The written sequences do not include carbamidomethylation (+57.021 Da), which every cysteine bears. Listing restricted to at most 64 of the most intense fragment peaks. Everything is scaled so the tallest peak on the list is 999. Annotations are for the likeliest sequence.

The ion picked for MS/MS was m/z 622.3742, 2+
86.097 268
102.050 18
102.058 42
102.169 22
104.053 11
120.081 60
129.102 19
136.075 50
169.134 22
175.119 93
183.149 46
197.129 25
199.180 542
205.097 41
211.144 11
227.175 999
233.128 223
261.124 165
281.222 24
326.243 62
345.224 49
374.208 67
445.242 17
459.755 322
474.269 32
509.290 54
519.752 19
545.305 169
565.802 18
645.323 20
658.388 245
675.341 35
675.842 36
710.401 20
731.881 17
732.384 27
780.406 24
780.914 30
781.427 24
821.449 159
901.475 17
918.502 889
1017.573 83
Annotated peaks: Imm-L/I (86.097) | Imm-Y (136.075) | int VP-CO (169.134) | y1 (175.119) | int VP (197.129) | a2 (199.180) | b2 (227.175) | int PY-CO (233.128) | int PY (261.124) | b3 (326.243) | y3 (345.224) | int PYL (374.208) | int PYLA (445.242) | y8^2 (459.755) | y4 (474.269) | y9^2 (509.290) | y5 (545.305) | int PYLAEA (645.323) | y6 (658.388) | y7 (821.449) | y8-NH3 (901.475) | y8 (918.502) | y9 (1017.573)
Leading candidate: LLVPYLAEAVR, high, 99%
Formula: C59H98N14O15 | Calculated mass: 1242.7336 Da | Precursor mass error: +0.2 ppm | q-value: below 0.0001 | Protein match: 3-hydroxyacyl-CoA dehydrogenase (NEMVEDRAFT_v1g200530, A7RQC1) | Neutral mass: 1242.734 Da | Order not shown by the fragments: A9-V10

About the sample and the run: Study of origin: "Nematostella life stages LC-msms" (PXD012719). Species of origin: Nematostella vectensis. The proteins underwent trypsin digestion. Fragmentation by HCD; spectra measured on Q Exactive.